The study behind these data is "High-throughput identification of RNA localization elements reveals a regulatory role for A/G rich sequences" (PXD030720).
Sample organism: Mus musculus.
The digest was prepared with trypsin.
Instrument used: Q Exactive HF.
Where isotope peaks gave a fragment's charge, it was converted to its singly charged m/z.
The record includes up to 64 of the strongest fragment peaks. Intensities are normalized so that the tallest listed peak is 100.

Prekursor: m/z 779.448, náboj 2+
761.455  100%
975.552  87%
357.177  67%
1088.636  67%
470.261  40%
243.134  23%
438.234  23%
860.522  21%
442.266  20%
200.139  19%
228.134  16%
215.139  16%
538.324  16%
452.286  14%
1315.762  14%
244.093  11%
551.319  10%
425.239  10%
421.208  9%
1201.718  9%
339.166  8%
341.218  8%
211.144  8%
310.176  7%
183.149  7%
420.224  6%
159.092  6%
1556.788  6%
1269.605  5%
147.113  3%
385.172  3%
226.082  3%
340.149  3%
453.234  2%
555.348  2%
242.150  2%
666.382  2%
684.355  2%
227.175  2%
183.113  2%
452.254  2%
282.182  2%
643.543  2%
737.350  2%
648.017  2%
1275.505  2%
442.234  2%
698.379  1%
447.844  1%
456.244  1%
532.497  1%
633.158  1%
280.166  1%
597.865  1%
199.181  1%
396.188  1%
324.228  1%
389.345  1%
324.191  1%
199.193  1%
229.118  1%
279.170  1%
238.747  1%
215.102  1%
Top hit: LENLIDVPLIQYK
How sure: very high, 99%
Mods: none
Calculated mass: 1556.8814 Da
Cleavages seen: 10 of 12
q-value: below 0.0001
Protein: Transcription elongation factor, mitochondrial (Tefm, Q5SSK3)
Protein positions: 115-127
Neutral mass: 1556.881 Da
Stretches of unproven order: L1-E2, P8-L9
Matched peaks: 147.113 -> y1, 183.149 -> internal PL-CO, 199.181 -> internal LI-CO, 200.139 -> internal NL-CO, 211.144 -> internal PL, 215.102 -> internal DV, 215.139 -> a2, 226.082 -> internal EN-H2O, 227.175 -> internal LI, 228.134 -> internal NL, 229.118 -> internal ID, 242.150 -> internal IQ, 243.134 -> b2, 244.093 -> internal EN, 310.176 -> y2, 324.228 -> internal PLI, 339.166 -> b3-H2O, 340.149 -> b3-NH3, 341.218 -> internal NLI, 357.177 -> b3, 420.224 -> y3-H2O, 421.208 -> y3-NH3, 425.239 -> internal IDVP, 438.234 -> y3, 442.266 -> a4, 452.254 -> b4-H2O, 452.286 -> internal PLIQ, 453.234 -> b4-NH3, 456.244 -> internal NLID, 470.261 -> b4, 551.319 -> y4, 761.455 -> y6, 860.522 -> y7, 975.552 -> y8, 1088.636 -> y9, 1201.718 -> y10, 1315.762 -> y11